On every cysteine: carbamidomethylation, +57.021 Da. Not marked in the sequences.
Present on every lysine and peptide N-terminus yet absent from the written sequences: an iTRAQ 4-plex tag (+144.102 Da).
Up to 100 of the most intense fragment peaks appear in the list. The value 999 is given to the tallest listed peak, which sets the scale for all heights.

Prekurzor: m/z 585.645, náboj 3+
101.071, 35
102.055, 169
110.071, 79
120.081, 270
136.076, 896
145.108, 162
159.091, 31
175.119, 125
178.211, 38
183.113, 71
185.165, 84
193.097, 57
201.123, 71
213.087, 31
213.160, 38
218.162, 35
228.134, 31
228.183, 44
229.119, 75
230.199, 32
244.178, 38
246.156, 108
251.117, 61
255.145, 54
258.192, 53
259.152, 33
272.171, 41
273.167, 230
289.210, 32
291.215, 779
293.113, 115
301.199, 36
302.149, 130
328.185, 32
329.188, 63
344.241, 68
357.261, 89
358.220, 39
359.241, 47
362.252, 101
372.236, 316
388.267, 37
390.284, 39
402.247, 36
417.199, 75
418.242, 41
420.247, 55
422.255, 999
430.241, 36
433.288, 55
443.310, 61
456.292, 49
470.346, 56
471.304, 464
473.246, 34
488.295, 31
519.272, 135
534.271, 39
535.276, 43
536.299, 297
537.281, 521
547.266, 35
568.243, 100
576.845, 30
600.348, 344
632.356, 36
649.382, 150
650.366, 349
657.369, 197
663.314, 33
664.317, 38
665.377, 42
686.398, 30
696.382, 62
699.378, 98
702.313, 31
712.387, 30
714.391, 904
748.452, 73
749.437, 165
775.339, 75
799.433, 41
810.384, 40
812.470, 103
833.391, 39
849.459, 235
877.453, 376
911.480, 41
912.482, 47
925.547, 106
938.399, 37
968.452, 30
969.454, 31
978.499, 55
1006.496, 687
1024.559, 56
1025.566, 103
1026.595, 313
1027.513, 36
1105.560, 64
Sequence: QVVEGGYEVLN[+0.9840]MK [probable, 95%]
Molecular formula: C72[13C]6H127N17[15N]2O24S | Share of listed intensity explained: 66% | Bond coverage: 12 of 12 | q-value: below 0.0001 | From protein: L-lactate dehydrogenase C chain (Ldhc, P00342) | Residues: 233-245 | Protein's organism: Mus musculus | Neutral mass: 1753.913 Da
Peak identities:
imm Q 101.071
imm E 102.055
imm Y 136.076
whole tag 145.108
internal VL-28 185.165
internal VE-28 201.123
internal VL 213.160
internal VE 229.119
b1 273.167
y1 291.215
internal YE 293.113
internal VVE 328.185
a2 344.241
b2 372.236
y2 422.255
a3 443.310
b3 471.304
y3-18 519.272
y3 537.281
b4 600.348
y4-18 632.356
y4 650.366
b5 657.369
a6 686.398
b6-18 696.382
b6 714.391
y5 749.437
a7 849.459
b7 877.453
a8 978.499
b8 1006.496
b9 1105.560

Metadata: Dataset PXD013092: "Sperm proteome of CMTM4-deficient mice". The material is from Mus musculus. Sample conditions: material: sperm; itraq mix: Cmtm4 knockout and wild type. The digest was prepared with trypsin. The instrument in this experiment was Q Exactive.